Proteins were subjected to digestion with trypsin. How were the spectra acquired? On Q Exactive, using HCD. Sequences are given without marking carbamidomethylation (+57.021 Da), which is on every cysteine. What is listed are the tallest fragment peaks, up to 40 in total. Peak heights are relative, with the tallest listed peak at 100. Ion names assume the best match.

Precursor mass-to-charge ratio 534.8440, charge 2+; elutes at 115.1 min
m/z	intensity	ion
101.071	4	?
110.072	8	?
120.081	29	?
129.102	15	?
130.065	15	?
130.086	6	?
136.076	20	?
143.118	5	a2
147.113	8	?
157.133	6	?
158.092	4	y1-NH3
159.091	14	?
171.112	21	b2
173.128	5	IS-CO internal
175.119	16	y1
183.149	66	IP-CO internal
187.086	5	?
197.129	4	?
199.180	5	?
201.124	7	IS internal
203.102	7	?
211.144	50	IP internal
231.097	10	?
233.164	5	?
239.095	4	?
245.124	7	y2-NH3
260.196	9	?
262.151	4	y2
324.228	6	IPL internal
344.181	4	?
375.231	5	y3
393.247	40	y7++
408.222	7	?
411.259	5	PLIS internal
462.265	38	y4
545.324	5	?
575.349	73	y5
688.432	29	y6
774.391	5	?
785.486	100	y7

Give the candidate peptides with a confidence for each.
LGIPLISISR 0.99

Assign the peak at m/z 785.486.
The signal at m/z 785.486 corresponds to y7, namely the last 7 residues (PLISISR), charge 1+.

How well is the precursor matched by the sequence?
Referenced to the computed m/z of 534.8424, the error is +3.0 ppm.

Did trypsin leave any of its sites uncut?
No, none.